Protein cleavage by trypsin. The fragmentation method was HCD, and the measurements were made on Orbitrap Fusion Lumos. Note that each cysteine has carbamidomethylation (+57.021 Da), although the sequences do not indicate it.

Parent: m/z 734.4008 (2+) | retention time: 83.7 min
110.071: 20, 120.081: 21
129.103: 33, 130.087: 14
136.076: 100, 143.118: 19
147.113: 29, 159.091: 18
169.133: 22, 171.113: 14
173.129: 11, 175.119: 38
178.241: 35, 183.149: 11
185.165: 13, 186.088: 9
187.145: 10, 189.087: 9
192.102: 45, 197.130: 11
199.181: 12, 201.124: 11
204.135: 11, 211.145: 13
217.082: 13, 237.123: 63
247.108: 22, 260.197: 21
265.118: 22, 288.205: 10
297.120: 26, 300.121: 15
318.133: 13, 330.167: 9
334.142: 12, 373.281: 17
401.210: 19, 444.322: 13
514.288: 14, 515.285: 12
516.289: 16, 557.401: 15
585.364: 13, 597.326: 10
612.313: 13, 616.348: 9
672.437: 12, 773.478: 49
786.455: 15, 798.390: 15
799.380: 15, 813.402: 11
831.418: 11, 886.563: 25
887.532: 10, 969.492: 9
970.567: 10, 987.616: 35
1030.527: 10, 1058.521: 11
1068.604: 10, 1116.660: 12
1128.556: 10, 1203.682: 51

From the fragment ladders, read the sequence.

The precursor, m/z 734.4008 with charge state 2+, has neutral mass 1466.787 Da.

y series, C-terminal residue first, counted from water plus a proton (19.018):
y1 147.113: +128.095 = K
y2 260.197: +113.084 = L/I
y3 373.281: +113.084 = L/I
y4 444.322: +71.041 = A
y5 557.401: +113.079 = L/I
y6 672.437: +115.036 = D
y7 773.478: +101.041 = T
y8 886.563: +113.085 = L/I
y9 987.616: +101.053 = T
y10 1116.660: +129.044 = E
y11 1203.682: +87.022 = S
Subtracting the last y ion from MH+: 264.11 = a gap, perhaps T + Y

These steps get as far as [gap 264.11]SETLTDLALLK, leaving the gaps open. L is written for L/I.

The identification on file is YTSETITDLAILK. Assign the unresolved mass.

264.11 = YT (calculated 264.111)
Total: 1466.787 Da calculated, 1466.787 Da from the precursor.

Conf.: 0.99
Interpreted peaks:
* 147.11 = y1
* 260.20 = y2
* 373.28 = y3
* 444.32 = y4
* 557.40 = y5
* 672.44 = y6
* 773.48 = y7
* 886.56 = y8
* 987.62 = y9
* 1116.66 = y10
* 1203.68 = y11
* 265.12 = b2
* 129.10 = y1-H2O
* 130.09 = y1-NH3
* 970.57 = y9-NH3
* 247.11 = b2-H2O
* 334.14 = b3-H2O
* 237.12 = a2
* 189.09 = int TS
* 217.08 = int SE
* 300.12 = int TSE-H2O
* 318.13 = int TSE
* 330.17 = int ITD
* 136.08 = immonium Y